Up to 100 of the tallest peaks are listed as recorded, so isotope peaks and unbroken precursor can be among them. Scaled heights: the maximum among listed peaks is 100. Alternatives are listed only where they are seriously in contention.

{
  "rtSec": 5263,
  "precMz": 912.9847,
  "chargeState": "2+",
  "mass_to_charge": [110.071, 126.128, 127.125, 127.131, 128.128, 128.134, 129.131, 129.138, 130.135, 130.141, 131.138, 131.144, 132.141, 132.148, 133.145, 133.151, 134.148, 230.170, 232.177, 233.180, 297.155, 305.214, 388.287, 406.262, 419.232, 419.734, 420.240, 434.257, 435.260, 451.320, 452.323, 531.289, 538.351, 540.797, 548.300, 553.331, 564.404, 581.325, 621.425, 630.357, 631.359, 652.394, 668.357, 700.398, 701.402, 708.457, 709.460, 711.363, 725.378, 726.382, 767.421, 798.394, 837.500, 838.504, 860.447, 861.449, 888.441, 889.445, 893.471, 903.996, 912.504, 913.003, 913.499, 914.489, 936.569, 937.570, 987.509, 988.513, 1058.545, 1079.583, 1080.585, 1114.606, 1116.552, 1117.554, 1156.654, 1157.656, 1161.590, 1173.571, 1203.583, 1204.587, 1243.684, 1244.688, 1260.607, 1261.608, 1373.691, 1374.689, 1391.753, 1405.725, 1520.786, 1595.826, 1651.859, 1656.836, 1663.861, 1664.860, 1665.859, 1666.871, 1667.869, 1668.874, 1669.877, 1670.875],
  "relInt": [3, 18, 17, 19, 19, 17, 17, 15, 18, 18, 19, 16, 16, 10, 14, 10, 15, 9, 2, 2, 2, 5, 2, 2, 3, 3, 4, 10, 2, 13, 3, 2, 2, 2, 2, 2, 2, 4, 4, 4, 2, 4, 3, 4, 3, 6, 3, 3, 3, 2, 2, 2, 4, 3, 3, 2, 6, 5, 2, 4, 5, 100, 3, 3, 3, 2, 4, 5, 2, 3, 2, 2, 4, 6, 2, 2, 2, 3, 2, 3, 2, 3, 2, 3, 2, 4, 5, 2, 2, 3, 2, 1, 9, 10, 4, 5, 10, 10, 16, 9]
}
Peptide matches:
1) (+304.21)-DGAYSLFDNSK(+304.21) (secure, 99%)
Modified residues: a TMTpro tag on the N-terminus and a TMTpro tag on K11 | Formula: C69[13C]14H127N15[15N]4O26 | Calculated monoisotopic mass: 1823.9551 Da | Intensity explained: 46% | From protein: Mediator of RNA polymerase II transcription subunit 14 (MED14, O60244) | Protein positions: 938-948 | Neutral mass: 1823.955 Da | Residues whose order the peaks leave open: G2-A3, L6-F7
Ions assigned: reporter 126.128, reporter 127.125, reporter 127.131, reporter 128.128, reporter 128.134, reporter 129.131, reporter 129.138, reporter 130.135, reporter 130.141, reporter 131.138, reporter 131.144, reporter 132.141, reporter 132.148, reporter 133.145, reporter 133.151, reporter 134.148, intact tag 305.214, b1 420.240, y1 451.320, y1 isotope 452.323, y2 538.351, b3 548.300, y3 652.394, b4 711.363, y4 767.421, b5 798.394, b6-H2O 893.471, b7 1058.545, y7 1114.606, b8 1173.571, y10 1405.725
Looks chimeric with: (+304.21)-EFSGYVESGLK(+304.21)/2 at m/z 912.51, with y2 564.404, b2 581.325, y3 621.425, b3 668.357, y4 708.457, b4 725.378, y5 837.500, b5 888.441, y6 936.569, b6 987.509, b7 1116.552, y8 1156.654, b8 1203.583, y9 1243.684, b9 1260.607, b10 1373.691

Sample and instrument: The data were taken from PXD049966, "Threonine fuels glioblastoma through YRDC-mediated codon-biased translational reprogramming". Taxon: Homo sapiens. Recorded for this sample: strain: GSC456; material: glioblastoma stem cells; health: glioblastoma; fraction: 04. Protein digestion was performed with trypsin. These are HCD spectra acquired on Orbitrap Fusion Lumos.